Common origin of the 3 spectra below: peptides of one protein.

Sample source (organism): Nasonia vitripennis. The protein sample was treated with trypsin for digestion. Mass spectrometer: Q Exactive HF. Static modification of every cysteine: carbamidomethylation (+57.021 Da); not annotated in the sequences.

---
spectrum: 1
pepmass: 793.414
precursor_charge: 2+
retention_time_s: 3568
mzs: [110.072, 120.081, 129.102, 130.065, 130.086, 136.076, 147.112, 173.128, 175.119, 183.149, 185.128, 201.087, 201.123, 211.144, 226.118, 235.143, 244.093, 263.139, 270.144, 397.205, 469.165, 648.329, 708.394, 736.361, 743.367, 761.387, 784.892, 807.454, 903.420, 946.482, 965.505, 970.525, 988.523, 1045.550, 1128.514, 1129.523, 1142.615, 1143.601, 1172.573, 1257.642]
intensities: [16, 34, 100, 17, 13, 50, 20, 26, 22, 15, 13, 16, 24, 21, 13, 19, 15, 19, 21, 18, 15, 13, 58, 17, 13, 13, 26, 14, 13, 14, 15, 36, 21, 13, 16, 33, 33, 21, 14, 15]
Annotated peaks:
- y1 +R, 175.119
- y6, 648.329
- y9 +NAL, 946.482
- y10 +V, 1045.550
- y11 +P, 1142.615
- y12 +D, 1257.642
- b2 +TV, 201.123
- b7-H2O, 736.361
- a2, 173.128
- parent-NH3(2+), 784.892
Possible peptides:
1) TVQDPVNALAETATR, 0.99

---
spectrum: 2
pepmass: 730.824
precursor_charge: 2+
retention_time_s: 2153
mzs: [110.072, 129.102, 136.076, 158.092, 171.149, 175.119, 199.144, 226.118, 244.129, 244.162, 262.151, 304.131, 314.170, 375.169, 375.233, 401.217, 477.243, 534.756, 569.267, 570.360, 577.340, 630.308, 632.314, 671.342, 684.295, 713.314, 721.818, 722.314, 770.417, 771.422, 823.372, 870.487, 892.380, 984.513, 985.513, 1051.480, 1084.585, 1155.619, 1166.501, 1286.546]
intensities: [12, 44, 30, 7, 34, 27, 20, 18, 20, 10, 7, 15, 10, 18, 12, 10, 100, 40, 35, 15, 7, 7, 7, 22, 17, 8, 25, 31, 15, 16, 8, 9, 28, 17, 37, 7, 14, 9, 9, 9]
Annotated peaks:
- y1 +R, 175.119
- y2 +S, 262.151
- y5 +YSG, 569.267
- y6 +D, 684.295
- y8(2+) +LR, 477.243
- y9(2+) +D, 534.756
- b8, 892.380
- y1-NH3, 158.092
- y7-NH3, 823.372
- y9-NH3, 1051.480
- y10-NH3, 1166.501
- parent-H2O(2+), 721.818
- parent-NH3(2+), 722.314
- imm(Y), 136.076
Possible peptides:
1) GGYDDLRDYSGSR, 0.99
Apparently also in the isolation window: VGM[Oxidation]AVDVVGQAGNPK, charge 2, m/z 729.38; its peaks: b3 304.131, b4 375.169, y7 671.342, y8 770.417, y10 984.513

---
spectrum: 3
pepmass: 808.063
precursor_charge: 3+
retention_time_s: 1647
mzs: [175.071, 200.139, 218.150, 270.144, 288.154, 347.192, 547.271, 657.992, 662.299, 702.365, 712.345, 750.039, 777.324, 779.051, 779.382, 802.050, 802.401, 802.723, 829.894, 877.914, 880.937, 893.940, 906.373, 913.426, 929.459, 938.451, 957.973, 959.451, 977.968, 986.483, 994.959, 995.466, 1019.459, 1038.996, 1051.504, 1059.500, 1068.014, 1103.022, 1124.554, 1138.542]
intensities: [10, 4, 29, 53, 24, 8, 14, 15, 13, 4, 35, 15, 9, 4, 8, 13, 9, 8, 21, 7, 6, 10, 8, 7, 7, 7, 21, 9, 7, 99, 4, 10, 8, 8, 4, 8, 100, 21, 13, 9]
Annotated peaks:
- y2 +AK, 218.150
- y3 +E, 347.192
- y5 +AE, 547.271
- y6 +D, 662.299
- y7 +D, 777.324
- y8 +E, 906.373
- y9 +I, 1019.459
- y14(2+), 829.894
- y15(2+) +K, 893.940
- y16(2+) +A, 929.459
- y17(2+) +G, 957.973
- y18(2+) +G, 986.483
- y19(2+) +Y, 1068.014
- y19(3+), 712.345
- y20(2+) +I, 1124.554
- y20(3+), 750.039
- y21(3+) +S, 779.051
- b2 +SS, 175.071
- b3 +I, 288.154
- b13(2+), 702.365
- b16(2+) +IED, 880.937
- b17(2+) +D, 938.451
- b20(2+) +AEE, 1103.022
- b21(2+) +A, 1138.542
- y2-H2O, 200.139
- y18-NH3(2+), 977.968
- y19-NH3(2+), 1059.500
- b3-H2O, 270.144
- parent-H2O(3+), 802.050
- y21(3+) M+1, 779.382
Possible peptides:
1) SSIYGGAKPREEKIEDDAEEAK, 0.99

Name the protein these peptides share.
Eukaryotic translation initiation factor 4H (100114300, A0A7M7HDG2).

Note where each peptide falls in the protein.
GGYDDLRDYSGSR (5-17), TVQDPVNALAETATR (261-275), SSIYGGAKPREEKIEDDAEEAK (276-297).

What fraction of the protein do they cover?
Covered: 50 of 297 residues = 17%.